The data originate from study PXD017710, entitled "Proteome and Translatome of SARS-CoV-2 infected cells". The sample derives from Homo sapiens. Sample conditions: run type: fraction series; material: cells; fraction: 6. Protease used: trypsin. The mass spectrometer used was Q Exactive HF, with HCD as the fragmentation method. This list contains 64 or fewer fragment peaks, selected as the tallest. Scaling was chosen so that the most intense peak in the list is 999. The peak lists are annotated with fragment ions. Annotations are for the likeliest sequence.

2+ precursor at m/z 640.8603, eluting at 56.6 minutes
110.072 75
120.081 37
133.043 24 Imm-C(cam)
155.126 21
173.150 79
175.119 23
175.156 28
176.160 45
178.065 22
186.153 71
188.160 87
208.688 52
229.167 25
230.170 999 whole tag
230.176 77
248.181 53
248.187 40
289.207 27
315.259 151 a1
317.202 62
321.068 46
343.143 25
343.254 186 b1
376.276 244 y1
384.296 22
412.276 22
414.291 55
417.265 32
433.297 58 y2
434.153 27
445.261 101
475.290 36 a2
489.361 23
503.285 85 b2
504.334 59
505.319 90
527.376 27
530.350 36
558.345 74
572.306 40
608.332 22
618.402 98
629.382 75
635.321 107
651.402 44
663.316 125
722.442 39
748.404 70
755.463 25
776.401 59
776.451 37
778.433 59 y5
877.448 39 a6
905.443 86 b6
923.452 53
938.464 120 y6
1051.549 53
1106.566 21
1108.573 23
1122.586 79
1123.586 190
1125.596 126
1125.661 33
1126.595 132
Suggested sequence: (+229.16)-IC(+57.02)TPM(+15.99)GK(+229.16) [90%]
Calculated monoisotopic mass: 1279.7034 Da; Precursor mass error: +2.1 ppm; Intensity explained: 42%; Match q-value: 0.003; Protein: Prokineticin-2 (PROK2, Q9HC23); Taxon: Homo sapiens; Observed mass: 1279.706 Da